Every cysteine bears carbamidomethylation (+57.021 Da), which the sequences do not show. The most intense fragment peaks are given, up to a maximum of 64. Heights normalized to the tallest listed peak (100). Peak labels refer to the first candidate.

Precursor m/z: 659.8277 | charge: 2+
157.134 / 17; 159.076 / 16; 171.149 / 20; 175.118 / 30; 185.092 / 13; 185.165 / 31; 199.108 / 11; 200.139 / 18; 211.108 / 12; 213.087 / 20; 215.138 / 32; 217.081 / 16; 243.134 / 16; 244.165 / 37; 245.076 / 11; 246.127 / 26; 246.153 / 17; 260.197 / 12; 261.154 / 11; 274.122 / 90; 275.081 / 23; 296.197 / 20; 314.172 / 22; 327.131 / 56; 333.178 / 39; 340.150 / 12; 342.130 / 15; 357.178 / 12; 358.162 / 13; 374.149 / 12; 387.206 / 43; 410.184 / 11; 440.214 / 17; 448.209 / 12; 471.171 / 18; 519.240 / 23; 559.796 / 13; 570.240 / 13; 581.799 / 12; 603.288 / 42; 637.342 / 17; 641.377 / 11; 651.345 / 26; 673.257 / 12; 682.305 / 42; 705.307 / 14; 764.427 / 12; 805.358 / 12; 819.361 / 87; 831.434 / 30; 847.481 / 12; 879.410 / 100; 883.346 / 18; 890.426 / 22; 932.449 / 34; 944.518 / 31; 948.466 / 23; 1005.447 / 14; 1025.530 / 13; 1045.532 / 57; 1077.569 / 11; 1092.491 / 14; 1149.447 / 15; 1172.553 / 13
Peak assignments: 246.127 is a2+; 274.122 is b2+; 333.178 is y3+; 387.206 is b3+; 410.184 is y7++; 448.209 is y4+; 519.240 is y5+; 603.288 is y10++; 637.342 is b5+; 682.305 is y6+; 819.361 is y7+; 932.449 is y8+; 1045.532 is y9+; 1172.553 is b10+
Top hit: ICLLHYADGEK
Assignment confidence: almost certain, 99%
Competing matches: none close
Calculated monoisotopic mass: 1317.6387 Da | Mass error: +1.6 ppm | Explained intensity: 35% | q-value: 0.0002 | From protein: Large ribosomal subunit protein uL2 (rplB, O66434) | Residues: 107-117 | Measured neutral mass: 1317.641 Da | Order not fixed by the main ion series: G9-E10

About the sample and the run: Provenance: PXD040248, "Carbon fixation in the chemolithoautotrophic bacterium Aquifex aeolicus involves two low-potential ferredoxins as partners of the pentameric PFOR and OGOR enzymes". Sample from Aquifex aeolicus. Experimental condition: strain: VF5; material: cells; medium: SME mineral medium with thiosulfate under H2/CO2; time: late exponential phase; extract: total protein extract (5% SDS), S-Trap digestion. Enzymatic digestion was performed using trypsin. MS2 spectra: HCD, acquired on Q Exactive.